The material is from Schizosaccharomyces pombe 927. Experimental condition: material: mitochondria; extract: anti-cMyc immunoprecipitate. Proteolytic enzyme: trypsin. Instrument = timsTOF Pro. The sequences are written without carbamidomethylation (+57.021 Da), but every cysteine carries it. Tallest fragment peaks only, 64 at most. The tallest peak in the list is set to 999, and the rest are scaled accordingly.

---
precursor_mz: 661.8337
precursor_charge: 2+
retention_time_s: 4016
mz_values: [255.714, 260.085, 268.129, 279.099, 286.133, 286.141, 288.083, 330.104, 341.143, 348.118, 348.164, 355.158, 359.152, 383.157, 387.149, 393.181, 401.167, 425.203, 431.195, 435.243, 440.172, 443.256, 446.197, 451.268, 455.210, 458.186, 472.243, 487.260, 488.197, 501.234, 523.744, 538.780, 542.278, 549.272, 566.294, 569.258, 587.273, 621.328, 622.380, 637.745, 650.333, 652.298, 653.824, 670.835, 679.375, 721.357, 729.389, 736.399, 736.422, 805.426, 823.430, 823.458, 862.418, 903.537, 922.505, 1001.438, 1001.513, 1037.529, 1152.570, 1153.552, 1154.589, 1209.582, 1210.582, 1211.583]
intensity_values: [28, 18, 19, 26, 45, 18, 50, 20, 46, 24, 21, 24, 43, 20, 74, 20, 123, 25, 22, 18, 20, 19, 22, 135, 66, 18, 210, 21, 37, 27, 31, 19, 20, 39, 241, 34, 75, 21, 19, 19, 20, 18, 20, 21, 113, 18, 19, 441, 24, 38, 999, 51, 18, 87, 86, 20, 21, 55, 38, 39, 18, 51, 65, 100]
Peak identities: 451.268 [y3 +YIR], 566.294 [y4 +D], 679.375 [y5 +I], 736.399 [y6 +G], 823.430 [y7 +S], 922.505 [y8 +V], 1037.529 [y9 +D], 1152.570 [y10 +D], 1209.582 [y11 +G], 286.141 [b3 +LGD], 401.167 [b4 +D], 587.273 [b6 +VS], 549.272 [y4-NH3], 805.426 [y7-H2O], 268.129 [b3-H2O], 383.157 [b4-H2O], 569.258 [b6-H2O], 279.099 [internal DY], 288.083 [internal GDD], 387.149 [internal GDDV], 1210.582 [y11 isotope]
Potential peptides: {"LGDDVSGIDYIR": "99%"}
Mass error: +1.1 ppm; Bonds covered: 9 of 11; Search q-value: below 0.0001; Protein match: Uncharacterized carboxypeptidase C24C9.08 (SPAC24C9.08, O13968); Residues: 101-112; Organism: Schizosaccharomyces pombe; Neutral mass: 1321.653 Da